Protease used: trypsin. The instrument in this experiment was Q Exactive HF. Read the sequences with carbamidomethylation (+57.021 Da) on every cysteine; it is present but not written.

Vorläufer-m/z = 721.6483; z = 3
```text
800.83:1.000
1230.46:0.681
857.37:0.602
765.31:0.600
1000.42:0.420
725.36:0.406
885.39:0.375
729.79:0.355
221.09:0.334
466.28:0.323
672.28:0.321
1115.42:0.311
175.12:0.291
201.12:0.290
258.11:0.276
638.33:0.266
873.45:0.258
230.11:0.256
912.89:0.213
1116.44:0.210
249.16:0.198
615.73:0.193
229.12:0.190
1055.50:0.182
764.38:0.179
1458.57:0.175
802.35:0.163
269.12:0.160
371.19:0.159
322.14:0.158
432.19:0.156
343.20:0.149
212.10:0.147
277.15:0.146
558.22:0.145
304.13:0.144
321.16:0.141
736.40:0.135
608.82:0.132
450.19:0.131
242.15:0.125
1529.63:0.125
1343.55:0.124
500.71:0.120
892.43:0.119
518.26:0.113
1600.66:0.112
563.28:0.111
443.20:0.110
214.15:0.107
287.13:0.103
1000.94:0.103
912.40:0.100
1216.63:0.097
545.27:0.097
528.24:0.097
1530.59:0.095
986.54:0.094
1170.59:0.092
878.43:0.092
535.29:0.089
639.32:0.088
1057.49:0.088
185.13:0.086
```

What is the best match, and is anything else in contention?
1) YGTQLAADIDDDCSGDYKR	very high

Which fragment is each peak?
y14++ at 800.83, y10 at 1230.46, y15++ at 857.37, y13++ at 765.31, y8 at 1000.42, y6 at 725.36, y7 at 885.39, y12++ at 729.79, b2 at 221.09, y3 at 466.28, y11++ at 672.28, y9 at 1115.42, y1 at 175.12, int DI-CO at 201.12, int AAD at 258.11, y5 at 638.33, int TQ at 230.11, y16-NH3++ at 912.89, y10++ at 615.73, int DI at 229.12, y12 at 1458.57, int GTQ-H2O at 269.12, int LAAD at 371.19, b3 at 322.14, b4-H2O at 432.19, int TQL at 343.20, int TQ-H2O at 212.10, y9++ at 558.22, b3-H2O at 304.13, b4 at 450.19, int QL at 242.15, y13 at 1529.63, y11 at 1343.55, y8++ at 500.71, y14 at 1600.66, b5 at 563.28, y7++ at 443.20, int QL-CO at 214.15, int GTQ at 287.13, y16-H2O++ at 912.40, b5-H2O at 545.27, a5 at 535.29, int LA at 185.13